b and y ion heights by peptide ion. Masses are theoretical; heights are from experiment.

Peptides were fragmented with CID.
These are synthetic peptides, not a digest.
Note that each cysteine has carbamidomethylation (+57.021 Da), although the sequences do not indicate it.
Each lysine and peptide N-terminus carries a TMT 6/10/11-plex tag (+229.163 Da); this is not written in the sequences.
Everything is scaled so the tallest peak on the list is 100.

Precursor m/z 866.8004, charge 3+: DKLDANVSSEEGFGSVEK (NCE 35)
345.197	10	b1
346.213	1	y4^2
351.731	2	b2^2
374.724	2	y5^2
376.276	22	y1
408.273	1	b3^2
448.258	2	y6^2
465.787	59	b4^2
501.305	5	b5^2
505.318	34	y2
541.290	2	y8^2
558.327	27	b6^2
604.387	20	y3
605.811	6	y9^2
607.861	33	b7^2
649.327	2	y10^2
651.377	24	b8^2
691.419	23	y4
692.843	8	y11^2
694.893	7	b9^2
702.455	4	b2
742.378	4	y12^2
748.440	64	y5
759.414	55	b10^2
799.399	3	y13^2
815.539	12	b3
823.935	48	b11^2
834.918	100	y14^2
852.446	56	b12^2
892.431	1	y15^2
895.509	19	y6
925.980	50	b13^2
930.566	10	b4
952.530	40	y7
954.491	32	b14^2
998.007	31	b15^2
1001.603	3	b5
1047.541	16	b16^2
1081.573	17	y8
1112.063	31	b17^2
1115.646	6	b6
1127.602	15	y17^2
1210.615	7	y9
1214.714	10	b7
1297.647	8	y10
1301.747	4	b8
1384.679	13	y11
1388.779	2	b9
1483.748	1	y12
1517.821	3	b10
1597.791	1	y13
1646.864	2	b11
1668.828	12	y14

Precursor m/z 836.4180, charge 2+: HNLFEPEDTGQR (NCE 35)
360.199	4	y3
367.229	11	b1
401.688	3	y7^2
461.247	100	y4
481.272	24	b2
576.274	17	y5
594.356	30	b3
596.286	1	y10^2
705.316	2	y6
741.424	29	b4
749.362	3	b11^2
802.369	86	y7
870.467	88	b5
931.412	17	y8
1078.480	36	y9
1096.562	16	b7
1191.564	22	y10
1211.589	88	b8
1305.607	30	y11
1312.637	2	b9
1369.659	3	b10
1497.717	7	b11

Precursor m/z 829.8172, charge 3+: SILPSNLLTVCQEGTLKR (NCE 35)
317.202	11	b1
323.234	3	y3^2
402.269	17	y5^2
430.286	21	b2
530.819	1	y7^2
543.370	42	b3
610.835	9	y8^2
660.369	6	y9^2
710.893	11	y10^2
727.455	4	b5
767.435	9	y11^2
803.530	13	y5
841.498	22	b6
880.998	3	y13^2
924.514	6	y14^2
932.573	5	y6
954.582	12	b7
973.041	100	y15^2
1029.583	24	y16^2
1060.631	7	y7
1067.666	11	b8
1086.125	12	y17^2
1157.166	21	b17^2
1168.714	14	b9
1220.662	16	y8
1267.782	1	b10
1319.730	5	y9
1420.778	8	y10
1427.813	2	b11
1533.862	4	y11

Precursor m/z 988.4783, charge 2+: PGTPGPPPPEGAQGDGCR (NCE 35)
384.244	11	b2
392.171	54	y3
485.292	53	b3
507.198	1	y4
564.219	8	y5
572.246	4	y11^2
582.345	1	b4
620.772	2	y12^2
639.366	32	b5
669.299	8	y13^2
692.278	8	y6
697.810	1	y14^2
736.419	7	b6
746.336	6	y15^2
763.315	2	y7
820.337	44	y8
833.472	8	b7
930.525	3	b8
949.379	4	y9
1046.432	10	y10
1143.485	17	y11
1156.620	29	b10
1213.641	4	b11
1240.537	22	y12
1284.679	6	b12
1337.590	35	y13
1394.612	11	y14
1412.737	7	b13
1469.759	2	b14
1491.665	100	y15
1584.786	60	b15
1592.712	3	y16
1649.734	3	y17
1801.838	6	b17

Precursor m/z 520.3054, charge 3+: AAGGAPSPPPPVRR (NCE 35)
175.119	5	y1
264.174	1	y4^2
301.207	2	b1
312.701	14	y5^2
331.220	2	y2
361.227	18	y6^2
372.244	2	b2
409.753	100	y7^2
429.266	1	b3
453.269	2	y8^2
486.287	7	b4
501.796	16	y9^2
527.341	4	y4
557.324	47	b5
565.825	4	y11^2
594.336	3	y12^2
624.394	21	y5
629.854	7	y13^2
654.377	1	b6
692.899	23	b13^2
721.447	25	y6
741.409	52	b7
818.500	5	y7
905.532	2	y8

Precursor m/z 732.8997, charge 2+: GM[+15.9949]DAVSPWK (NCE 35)
376.276	14	y1
549.254	43	b3
659.408	57	y3
746.440	43	y4
806.392	14	b6
916.545	100	y6

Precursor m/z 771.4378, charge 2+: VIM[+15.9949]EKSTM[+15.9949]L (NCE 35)
279.137	3	y2
329.239	63	b1
380.185	2	y3
442.323	48	b2
467.217	1	y4
538.333	40	b5^2
550.780	2	y7^2
581.849	30	b6^2
589.358	13	b3
607.322	6	y8^2
632.373	55	b7^2
705.891	100	b8^2
718.401	71	b4
824.475	39	y5
953.518	20	y6
1075.659	6	b5
1100.553	27	y7
1162.691	5	b6
1213.637	44	y8
1263.738	5	b7